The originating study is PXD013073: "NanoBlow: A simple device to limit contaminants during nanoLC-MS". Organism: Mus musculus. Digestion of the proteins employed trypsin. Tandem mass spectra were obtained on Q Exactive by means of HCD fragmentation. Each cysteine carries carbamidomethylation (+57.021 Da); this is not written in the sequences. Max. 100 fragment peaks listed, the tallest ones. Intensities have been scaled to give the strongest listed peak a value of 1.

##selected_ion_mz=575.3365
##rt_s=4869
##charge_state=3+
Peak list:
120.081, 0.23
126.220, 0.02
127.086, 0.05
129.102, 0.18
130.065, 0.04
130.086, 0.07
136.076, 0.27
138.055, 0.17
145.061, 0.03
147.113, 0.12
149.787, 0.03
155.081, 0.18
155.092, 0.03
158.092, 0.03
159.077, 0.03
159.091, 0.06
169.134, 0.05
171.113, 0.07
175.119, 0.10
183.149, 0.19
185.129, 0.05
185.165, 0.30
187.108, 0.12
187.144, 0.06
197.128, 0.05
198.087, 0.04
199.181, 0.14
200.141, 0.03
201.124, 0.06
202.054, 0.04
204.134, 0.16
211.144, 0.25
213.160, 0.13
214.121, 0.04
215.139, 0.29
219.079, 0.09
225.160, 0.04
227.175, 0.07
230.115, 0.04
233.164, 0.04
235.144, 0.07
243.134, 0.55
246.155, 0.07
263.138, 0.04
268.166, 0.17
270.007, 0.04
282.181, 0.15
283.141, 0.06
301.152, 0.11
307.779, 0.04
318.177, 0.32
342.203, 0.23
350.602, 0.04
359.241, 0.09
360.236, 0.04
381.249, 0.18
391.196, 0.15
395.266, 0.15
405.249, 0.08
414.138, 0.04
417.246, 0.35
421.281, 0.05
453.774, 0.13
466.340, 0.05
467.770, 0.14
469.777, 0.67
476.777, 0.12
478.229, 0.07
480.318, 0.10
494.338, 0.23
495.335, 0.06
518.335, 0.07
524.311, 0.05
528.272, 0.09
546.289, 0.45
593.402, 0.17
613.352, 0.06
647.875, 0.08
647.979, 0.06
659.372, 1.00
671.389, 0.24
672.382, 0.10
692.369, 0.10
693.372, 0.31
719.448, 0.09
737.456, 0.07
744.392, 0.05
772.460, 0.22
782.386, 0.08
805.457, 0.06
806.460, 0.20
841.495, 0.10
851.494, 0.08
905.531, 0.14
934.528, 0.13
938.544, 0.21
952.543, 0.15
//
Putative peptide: LPLAVVGSNTIIEVNGK (prob. 99%)
Mods: none | Calculated monoisotopic mass: 1722.9880 Da | Precursor mass error: -0.2 ppm | Bond coverage: 13 of 16 | From protein: Septin-7 (Septin7, O55131) | Species: Mus musculus | Stretches of unproven order: L1-P2, L3-A4, G7-S8
Explained peaks:
y1-H2O+ 129.102
y1-NH3+ 130.086
y1+ 147.113
a2+ 183.149
y2-NH3+ 187.108
y2+ 204.134
b2+ 211.144
int. PLA 282.181
y3-NH3+ 301.152
y3+ 318.177
int. IEV 342.203
int. PLAV 381.249
b4+ 395.266
y4+ 417.246
a5+ 466.340
int. PLAVV 480.318
b5+ 494.338
y5-H2O+ 528.272
y5+ 546.289
b6+ 593.402
y6+ 659.372
b8-H2O+ 719.448
b8+ 737.456
y7+ 772.460
b9+ 851.494
b10-H2O+ 934.528
b10+ 952.543